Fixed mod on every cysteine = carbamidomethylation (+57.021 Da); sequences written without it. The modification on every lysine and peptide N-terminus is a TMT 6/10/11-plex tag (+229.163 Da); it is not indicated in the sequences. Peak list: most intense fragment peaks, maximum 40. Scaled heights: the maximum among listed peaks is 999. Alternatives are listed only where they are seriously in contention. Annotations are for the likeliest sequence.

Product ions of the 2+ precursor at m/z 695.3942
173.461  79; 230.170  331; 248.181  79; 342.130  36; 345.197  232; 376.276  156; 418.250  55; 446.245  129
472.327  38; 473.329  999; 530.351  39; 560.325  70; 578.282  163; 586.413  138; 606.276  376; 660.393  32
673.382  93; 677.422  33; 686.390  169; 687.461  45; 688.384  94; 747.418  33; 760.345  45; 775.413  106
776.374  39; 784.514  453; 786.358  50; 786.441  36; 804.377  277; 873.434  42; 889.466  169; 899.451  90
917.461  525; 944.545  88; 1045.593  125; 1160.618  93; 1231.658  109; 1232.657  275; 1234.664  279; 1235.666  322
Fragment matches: whole tag 230.170, b1 345.197, y1 376.276, a2 418.250, b2 446.245, y2 473.329, a3 578.282, y3 586.413, b3 606.276, precursor-H2O++ 686.390, y4 687.461, y5 784.514, b5-H2O 786.358, b5 804.377, a6 889.466, b6-H2O 899.451, b6 917.461, y6 944.545, y7 1045.593
Proposed peptide: DTCPTLPK (99%)
Mods: only the fixed ones; Elemental formula: C55[13C]8H106N12[15N]2O18S; Share of listed intensity explained: 70%; Cleavages seen: 7 of 7; Protein match: Sperm-associated microtubule inner protein 10 (SPMIP10, Q6ZNM6); Residues: 6-13; Measured neutral mass: 1388.774 Da; Order not fixed by the main ion series: none

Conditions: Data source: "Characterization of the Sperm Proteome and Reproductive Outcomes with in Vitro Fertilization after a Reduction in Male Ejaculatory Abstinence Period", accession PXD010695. Source species: Homo sapiens. Proteolytic enzyme: trypsin. Instrument = Orbitrap Fusion; fragmentation = HCD.